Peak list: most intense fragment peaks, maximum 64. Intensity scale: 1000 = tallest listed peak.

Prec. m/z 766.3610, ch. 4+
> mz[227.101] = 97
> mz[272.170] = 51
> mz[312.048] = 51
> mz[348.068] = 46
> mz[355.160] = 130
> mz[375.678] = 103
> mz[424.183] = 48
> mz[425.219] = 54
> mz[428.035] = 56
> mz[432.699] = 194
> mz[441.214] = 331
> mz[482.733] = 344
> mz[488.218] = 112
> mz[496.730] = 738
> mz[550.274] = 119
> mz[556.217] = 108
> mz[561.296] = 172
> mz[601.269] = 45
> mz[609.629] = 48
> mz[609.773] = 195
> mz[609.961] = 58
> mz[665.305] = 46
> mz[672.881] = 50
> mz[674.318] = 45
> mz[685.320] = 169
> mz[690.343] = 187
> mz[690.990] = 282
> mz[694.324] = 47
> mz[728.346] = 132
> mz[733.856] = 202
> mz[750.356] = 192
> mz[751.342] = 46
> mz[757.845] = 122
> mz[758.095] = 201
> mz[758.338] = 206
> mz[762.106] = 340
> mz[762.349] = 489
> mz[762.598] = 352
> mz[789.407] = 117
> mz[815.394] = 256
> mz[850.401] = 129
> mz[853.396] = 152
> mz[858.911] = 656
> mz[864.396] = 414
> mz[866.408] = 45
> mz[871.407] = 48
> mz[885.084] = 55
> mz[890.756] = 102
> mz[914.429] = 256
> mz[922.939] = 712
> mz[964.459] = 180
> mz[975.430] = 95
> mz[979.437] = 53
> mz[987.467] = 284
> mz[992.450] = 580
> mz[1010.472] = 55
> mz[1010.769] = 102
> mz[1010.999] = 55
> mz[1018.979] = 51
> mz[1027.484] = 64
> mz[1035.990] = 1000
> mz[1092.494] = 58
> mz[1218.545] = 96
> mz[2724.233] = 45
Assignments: y5 561.296, y6 690.343, y7 853.396, y12^2 733.856, y13^2 815.394, y14^2 858.911, y15^2 922.939, y16^2 987.467, y17^2 1035.990, y17^3 690.990, b4 550.274, b6 750.356, b6^2 375.678, b7 864.396, b7^2 432.699, b8 992.450, b8^2 496.730, b10 1218.545, b10^2 609.773, y14-NH3^2 850.401, y15-NH3^2 914.429, y17-NH3^2 1027.484, b7-NH3^2 424.183, b8-NH3 975.430, b8-NH3^2 488.218, b10-NH3^2 601.269, b11-NH3^2 665.305, a8 964.459, prec-NH3^4 762.106, internal PE 227.101, internal QPE 355.160
Candidate peptides:
#1 [Formyl]-DLHRAENQPEQSYSERQLYESALDR	highly likely
Modified residues: formylation on the N-terminus | Theoretical neutral mass: 3061.4126 Da | Mass error: +0.8 ppm | Matched intensity: 68% | From protein: CarD-family transcriptional regulator (CCNA_00690, A0A0H3C7K7) | Location: 115-139 | Measured neutral mass: 3061.415 Da

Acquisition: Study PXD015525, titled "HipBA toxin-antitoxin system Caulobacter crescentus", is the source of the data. organism=Caulobacter vibrioides NA1000. Sample conditions: strain: NA1000; material: cells; genotype: wild type; time: exponential phase; medium: PYE; extract: SCX fraction, IMAC phosphopeptide enrichment. Digest: trypsin. Spectra were acquired by HCD fragmentation; the instrument was Q Exactive.